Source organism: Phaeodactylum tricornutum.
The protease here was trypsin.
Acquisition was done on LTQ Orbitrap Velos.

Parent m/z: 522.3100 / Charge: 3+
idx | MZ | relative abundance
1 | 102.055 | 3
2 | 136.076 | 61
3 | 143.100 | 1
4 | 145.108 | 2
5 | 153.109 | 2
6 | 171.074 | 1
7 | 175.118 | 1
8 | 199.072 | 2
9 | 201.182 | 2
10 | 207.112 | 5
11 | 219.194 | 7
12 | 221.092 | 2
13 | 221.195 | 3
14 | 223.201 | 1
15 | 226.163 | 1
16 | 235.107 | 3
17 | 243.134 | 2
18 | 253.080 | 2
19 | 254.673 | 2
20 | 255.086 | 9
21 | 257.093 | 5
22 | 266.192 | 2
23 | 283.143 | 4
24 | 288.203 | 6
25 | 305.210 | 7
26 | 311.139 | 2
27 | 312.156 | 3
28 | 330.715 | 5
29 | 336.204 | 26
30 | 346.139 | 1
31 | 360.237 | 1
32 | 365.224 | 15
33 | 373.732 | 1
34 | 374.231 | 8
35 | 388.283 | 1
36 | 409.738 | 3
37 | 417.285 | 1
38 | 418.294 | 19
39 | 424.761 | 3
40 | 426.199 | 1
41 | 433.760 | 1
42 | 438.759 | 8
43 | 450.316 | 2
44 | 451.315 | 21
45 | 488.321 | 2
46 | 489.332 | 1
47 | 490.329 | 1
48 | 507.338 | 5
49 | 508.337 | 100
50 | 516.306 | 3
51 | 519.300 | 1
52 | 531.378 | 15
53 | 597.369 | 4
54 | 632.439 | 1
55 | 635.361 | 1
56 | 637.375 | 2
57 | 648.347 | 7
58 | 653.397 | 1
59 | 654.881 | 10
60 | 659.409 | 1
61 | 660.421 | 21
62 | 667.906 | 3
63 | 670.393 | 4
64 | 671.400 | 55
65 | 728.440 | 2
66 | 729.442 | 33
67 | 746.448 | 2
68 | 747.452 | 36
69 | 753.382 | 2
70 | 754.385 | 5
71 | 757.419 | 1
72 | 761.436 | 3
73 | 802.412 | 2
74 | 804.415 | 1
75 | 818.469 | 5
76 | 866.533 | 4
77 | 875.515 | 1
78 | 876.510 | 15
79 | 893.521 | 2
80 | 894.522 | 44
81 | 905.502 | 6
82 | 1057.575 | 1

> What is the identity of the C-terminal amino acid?
Residue: lysine (K).

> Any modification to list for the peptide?
Yes, report an iTRAQ 8-plex tag on the N-terminus and an iTRAQ 8-plex tag on K8.

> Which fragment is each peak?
[(451.315, "y1"), (226.163, "y1++"), (508.337, "y2"), (254.673, "y2++"), (671.400, "y3"), (336.204, "y3++"), (818.469, "y4"), (409.738, "y4++"), (905.502, "y5"), (418.294, "b1"), (531.378, "b2"), (660.421, "b3"), (747.452, "b4"), (894.522, "b5"), (1057.575, "b6"), (490.329, "y2-H2O"), (729.442, "b4-H2O"), (876.510, "b5-H2O"), (516.306, "precursor-H2O+++"), (207.112, "internal SF-CO"), (221.092, "internal YG"), (235.107, "internal SF"), (243.134, "internal LE"), (283.143, "internal FY-CO"), (311.139, "internal FY"), (102.055, "imm(E)"), (136.076, "imm(Y)"), (305.210, "cleaved tag")]

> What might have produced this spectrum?
1) [iTRAQ8plex]-LLESFYGK[iTRAQ8plex]	confident, 99%

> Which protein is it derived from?
Vacuolar protein sorting-associated protein 51 homolog (PHATRDRAFT_45698, B7FYK2), residues 37 to 44.

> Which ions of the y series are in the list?
y1, y2, y3, y4 and y5.